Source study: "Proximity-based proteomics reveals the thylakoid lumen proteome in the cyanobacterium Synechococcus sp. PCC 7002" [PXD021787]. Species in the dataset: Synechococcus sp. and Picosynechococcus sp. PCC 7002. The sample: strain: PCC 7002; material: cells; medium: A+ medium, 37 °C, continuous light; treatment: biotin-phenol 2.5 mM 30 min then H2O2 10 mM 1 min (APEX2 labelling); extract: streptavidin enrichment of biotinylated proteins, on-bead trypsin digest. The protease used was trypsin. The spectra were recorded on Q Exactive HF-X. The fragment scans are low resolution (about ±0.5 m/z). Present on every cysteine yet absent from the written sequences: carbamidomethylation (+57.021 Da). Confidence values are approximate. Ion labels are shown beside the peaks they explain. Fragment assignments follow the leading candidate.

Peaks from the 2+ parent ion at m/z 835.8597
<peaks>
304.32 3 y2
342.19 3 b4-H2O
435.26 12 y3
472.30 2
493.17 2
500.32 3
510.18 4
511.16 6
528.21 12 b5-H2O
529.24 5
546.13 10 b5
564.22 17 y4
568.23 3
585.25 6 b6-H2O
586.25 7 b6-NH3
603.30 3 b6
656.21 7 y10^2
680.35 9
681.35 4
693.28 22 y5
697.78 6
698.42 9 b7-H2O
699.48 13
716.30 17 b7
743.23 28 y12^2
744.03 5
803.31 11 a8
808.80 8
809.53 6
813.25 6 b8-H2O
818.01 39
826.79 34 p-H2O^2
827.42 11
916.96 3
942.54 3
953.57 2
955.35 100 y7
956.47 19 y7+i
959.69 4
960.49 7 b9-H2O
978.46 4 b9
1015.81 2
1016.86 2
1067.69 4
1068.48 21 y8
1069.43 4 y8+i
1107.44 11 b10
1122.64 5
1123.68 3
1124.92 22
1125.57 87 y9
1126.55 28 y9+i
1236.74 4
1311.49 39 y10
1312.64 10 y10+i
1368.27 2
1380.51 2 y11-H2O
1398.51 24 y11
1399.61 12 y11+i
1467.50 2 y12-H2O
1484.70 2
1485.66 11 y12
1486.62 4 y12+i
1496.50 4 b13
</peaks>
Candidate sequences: {"NASSWGIDFEEMER": "confident, 99%"}
Modifications: none
Formula: C71H103N19O26S
Monoisotopic mass: 1669.7042 Da
Backbone bonds with an ion: 11 of 13
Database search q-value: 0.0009
Source protein: Circadian clock oscillator protein KaiC (kaiC, Q6L8L5)
Residues: 324-337
Precursor neutral mass: 1669.705 Da